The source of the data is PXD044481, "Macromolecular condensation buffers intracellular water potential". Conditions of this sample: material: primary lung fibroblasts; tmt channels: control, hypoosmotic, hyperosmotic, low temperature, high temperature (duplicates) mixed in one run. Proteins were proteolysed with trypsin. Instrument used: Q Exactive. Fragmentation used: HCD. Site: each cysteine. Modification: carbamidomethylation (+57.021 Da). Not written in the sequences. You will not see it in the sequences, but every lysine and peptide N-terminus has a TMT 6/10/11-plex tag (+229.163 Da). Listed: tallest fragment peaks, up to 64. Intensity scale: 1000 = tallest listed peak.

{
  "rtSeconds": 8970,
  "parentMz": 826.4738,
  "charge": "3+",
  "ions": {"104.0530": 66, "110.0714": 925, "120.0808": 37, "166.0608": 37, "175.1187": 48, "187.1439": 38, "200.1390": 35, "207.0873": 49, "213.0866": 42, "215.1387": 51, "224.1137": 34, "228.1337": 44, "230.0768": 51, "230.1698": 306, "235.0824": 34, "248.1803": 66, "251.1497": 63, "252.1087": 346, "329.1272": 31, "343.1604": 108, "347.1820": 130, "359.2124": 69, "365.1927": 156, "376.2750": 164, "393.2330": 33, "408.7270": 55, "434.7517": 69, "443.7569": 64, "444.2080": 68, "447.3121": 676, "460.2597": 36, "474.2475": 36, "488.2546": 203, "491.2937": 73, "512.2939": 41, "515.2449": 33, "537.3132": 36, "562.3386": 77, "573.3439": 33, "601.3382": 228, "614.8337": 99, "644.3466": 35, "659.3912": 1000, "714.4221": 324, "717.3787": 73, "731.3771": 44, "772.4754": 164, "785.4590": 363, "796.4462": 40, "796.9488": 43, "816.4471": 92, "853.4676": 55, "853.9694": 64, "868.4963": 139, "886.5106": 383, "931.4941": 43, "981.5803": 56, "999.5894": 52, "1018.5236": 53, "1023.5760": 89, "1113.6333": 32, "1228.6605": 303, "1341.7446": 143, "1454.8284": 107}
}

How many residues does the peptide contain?
Residues: 18.

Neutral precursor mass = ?
Neutral mass: 2476.400 Da; formula: (m/z − 1.00728) × 3.

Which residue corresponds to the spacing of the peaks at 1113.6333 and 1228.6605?
The separation is 115.0272, consistent with aspartate (D) at residue mass 115.0269.

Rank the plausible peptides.
EEILATLNDLIHNIPDAK (confidence 99%)

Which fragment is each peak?
* 376.2750 = y1
* 447.3121 = y2
* 562.3386 = y3
* 659.3912 = y4
* 772.4754 = y5
* 1023.5760 = y7
* 512.2939 = y7++
* 359.2124 = b1
* 488.2546 = b2
* 601.3382 = b3
* 714.4221 = b4
* 785.4590 = b5
* 886.5106 = b6
* 999.5894 = b7
* 1113.6333 = b8
* 1228.6605 = b9
* 1341.7446 = b10
* 1454.8284 = b11
* 796.4462 = b12++
* 853.4676 = b13++
* 868.4963 = b6-H2O
* 981.5803 = b7-H2O
* 460.2597 = a2
* 573.3439 = a3
* 187.1439 = internal TL-CO
* 200.1390 = internal LN-CO
* 213.0866 = internal PD
* 215.1387 = internal TL
* 224.1137 = internal HN-CO
* 228.1337 = internal LN
* 230.0768 = internal ND
* 251.1497 = internal IH
* 252.1087 = internal HN
* 343.1604 = internal LND
* 365.1927 = internal IHN
* 444.2080 = internal TLND
* 110.0714 = Imm-H
* 230.1698 = intact tag
* 796.9488 = b12++ isotope
* 853.9694 = b13++ isotope

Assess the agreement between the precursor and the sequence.
The m/z should be 826.4720 in theory, so the error is +2.1 ppm.